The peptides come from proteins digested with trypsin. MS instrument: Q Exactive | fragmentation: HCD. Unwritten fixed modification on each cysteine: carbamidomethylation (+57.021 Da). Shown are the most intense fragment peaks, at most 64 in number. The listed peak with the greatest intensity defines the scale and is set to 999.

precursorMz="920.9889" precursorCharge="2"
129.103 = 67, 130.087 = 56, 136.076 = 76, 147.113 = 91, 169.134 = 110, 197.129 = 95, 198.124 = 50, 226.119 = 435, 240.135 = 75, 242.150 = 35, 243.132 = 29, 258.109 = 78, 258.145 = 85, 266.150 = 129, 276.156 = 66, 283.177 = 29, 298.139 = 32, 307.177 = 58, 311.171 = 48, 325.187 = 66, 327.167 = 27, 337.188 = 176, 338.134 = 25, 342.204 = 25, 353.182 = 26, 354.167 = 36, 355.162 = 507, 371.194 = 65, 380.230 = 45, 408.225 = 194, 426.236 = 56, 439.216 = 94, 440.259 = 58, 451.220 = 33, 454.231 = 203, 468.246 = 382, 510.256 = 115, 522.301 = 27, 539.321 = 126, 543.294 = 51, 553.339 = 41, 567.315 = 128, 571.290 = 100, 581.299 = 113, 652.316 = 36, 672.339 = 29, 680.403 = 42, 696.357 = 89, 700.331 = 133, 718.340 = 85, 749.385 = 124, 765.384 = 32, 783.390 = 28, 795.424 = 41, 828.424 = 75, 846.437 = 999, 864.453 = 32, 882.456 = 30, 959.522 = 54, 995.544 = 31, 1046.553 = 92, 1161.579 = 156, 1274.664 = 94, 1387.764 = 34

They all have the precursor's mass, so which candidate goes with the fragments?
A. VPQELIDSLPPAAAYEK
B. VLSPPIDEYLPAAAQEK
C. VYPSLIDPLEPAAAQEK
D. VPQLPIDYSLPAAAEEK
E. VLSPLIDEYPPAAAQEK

Candidate A.

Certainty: 99%
Interpreted peaks: y1-H2O+ = 129.103 | y1-NH3+ = 130.087 | imm. Y = 136.076 | y1+ = 147.113 | a2+ = 169.134 | b2+ = 197.129 | int PQ-CO = 198.124 | int PQ = 226.119 | int PAA = 240.135 | int QE = 258.109 | y2-H2O+ = 258.145 | int PPA = 266.150 | y2+ = 276.156 | b3-H2O+ = 307.177 | int PAAA = 311.171 | b3+ = 325.187 | int PPAA = 337.188 | int LID = 342.204 | int QEL-H2O = 353.182 | int PQE = 355.162 | int QEL = 371.194 | int PPAAA = 408.225 | a4+ = 426.236 | y3+ = 439.216 | b4+ = 454.231 | int PQEL = 468.246 | y4+ = 510.256 | a5+ = 539.321 | b5+ = 567.315 | int PPAAAY = 571.290 | y5+ = 581.299 | b6+ = 680.403 | int PQELID = 696.357 | y7+ = 749.385 | b7+ = 795.424 | y8-H2O+ = 828.424 | y8+ = 846.437 | b8-H2O+ = 864.453 | b8+ = 882.456 | y9+ = 959.522 | b9+ = 995.544 | y10+ = 1046.553 | y11+ = 1161.579 | y12+ = 1274.664